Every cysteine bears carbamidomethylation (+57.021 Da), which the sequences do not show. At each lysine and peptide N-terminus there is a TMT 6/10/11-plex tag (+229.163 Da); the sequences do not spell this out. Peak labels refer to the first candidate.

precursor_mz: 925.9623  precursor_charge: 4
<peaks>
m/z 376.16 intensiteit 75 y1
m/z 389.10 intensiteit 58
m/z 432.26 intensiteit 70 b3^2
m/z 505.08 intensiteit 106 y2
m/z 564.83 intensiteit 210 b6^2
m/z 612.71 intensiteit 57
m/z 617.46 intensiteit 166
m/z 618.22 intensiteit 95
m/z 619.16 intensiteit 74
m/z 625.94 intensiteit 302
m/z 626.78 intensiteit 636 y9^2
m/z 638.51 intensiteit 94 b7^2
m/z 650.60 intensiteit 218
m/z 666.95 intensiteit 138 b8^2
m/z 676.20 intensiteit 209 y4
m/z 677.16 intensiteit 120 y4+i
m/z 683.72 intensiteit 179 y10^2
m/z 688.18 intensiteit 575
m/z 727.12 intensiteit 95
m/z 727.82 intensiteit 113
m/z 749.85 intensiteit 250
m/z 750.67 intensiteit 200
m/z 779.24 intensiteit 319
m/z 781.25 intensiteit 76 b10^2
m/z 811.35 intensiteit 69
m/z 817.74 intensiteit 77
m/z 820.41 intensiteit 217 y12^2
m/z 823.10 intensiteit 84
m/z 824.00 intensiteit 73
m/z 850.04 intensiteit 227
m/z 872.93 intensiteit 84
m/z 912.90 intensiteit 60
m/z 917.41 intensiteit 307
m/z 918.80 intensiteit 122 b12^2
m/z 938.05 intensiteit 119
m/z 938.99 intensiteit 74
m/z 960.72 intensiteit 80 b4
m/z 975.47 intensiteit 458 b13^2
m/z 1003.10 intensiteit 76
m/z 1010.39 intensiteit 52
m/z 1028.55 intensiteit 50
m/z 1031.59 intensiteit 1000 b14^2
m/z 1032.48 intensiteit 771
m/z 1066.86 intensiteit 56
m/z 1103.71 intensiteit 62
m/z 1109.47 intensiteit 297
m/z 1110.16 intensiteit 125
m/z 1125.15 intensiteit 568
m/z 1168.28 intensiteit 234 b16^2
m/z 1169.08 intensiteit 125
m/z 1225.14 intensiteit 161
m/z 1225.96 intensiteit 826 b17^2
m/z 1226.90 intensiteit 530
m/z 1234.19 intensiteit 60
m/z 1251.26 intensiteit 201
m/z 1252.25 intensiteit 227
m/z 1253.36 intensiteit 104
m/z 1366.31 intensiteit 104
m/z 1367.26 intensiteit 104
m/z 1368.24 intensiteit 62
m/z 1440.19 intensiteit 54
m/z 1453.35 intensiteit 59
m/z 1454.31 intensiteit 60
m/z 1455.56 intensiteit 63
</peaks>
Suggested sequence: FKEPPAFGPMCDLLWSDPSEDFGNEK - confident, 99%
Modified residues: only the fixed ones; Intensity explained: 39%; Backbone bonds with an ion: 14 of 25; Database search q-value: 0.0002

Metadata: Biological source: Mus musculus. The proteins were cleaved with trypsin. Precursors were fragmented using CID. The fragment scans are low resolution (about ±0.5 m/z).